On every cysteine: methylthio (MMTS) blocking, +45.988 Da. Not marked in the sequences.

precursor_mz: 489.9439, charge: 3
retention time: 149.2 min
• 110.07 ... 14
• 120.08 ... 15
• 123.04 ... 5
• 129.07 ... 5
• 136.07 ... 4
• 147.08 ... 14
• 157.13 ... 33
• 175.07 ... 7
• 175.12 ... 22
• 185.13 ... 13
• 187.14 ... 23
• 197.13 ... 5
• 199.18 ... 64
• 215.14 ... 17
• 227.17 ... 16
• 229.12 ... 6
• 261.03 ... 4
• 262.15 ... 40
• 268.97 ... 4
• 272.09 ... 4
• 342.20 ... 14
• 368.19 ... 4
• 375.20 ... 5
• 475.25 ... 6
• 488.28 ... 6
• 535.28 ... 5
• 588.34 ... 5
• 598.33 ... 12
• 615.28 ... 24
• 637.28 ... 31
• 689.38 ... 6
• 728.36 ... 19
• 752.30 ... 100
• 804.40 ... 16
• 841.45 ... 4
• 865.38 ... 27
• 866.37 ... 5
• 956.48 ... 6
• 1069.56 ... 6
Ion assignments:
ion	m/z
immonium H	110.07
a2	157.13
y1	175.12
b2	185.13
y2	262.15
internal LLD	342.20
y9++	535.28
y5	615.28
y6	728.36
y7	841.45
y8	956.48
y9	1069.56
Potential peptides: {"ALTLLDLIHTDSR": "99%"}
Source protein: Serine/threonine-protein kinase PSK2 (PSK2, Q08217); Protein's organism: Saccharomyces cerevisiae; Precursor neutral mass: 1466.810 Da; Order not shown by the fragments: A1-L2, T3-L4, H9-D11

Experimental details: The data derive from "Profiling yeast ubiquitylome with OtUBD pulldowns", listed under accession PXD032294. The sample comes from Saccharomyces cerevisiae. Recorded for this sample: material: whole cell lysate, affinity pulldown eluate; medium: YPD; time: mid-exponential phase. Cleaved with trypsin. Source instrument: Q Exactive.